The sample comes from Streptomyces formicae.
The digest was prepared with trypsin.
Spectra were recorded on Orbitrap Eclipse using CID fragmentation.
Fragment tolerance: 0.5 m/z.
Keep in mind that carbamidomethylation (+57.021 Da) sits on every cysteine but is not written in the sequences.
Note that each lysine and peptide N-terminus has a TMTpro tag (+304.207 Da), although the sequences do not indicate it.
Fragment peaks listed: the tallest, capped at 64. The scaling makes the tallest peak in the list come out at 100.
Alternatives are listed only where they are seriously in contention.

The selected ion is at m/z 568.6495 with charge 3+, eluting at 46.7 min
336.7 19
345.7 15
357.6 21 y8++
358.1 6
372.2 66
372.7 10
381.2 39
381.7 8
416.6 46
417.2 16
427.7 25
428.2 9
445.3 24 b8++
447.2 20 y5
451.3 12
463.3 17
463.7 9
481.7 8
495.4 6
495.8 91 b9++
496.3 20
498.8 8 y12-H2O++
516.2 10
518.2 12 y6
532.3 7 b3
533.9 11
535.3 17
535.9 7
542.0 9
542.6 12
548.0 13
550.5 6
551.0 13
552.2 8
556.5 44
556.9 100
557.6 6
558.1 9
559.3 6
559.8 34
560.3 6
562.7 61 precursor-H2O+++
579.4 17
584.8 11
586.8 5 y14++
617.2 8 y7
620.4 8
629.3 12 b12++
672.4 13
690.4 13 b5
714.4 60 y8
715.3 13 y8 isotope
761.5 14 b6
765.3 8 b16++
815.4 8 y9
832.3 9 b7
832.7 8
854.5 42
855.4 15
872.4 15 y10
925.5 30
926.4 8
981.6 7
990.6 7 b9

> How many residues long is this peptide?
The peptide has 17 residues.

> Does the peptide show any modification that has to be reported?
No modifications to list.

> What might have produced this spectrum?
GVAGTAAGTPVAGTGGR (very strong, 99%)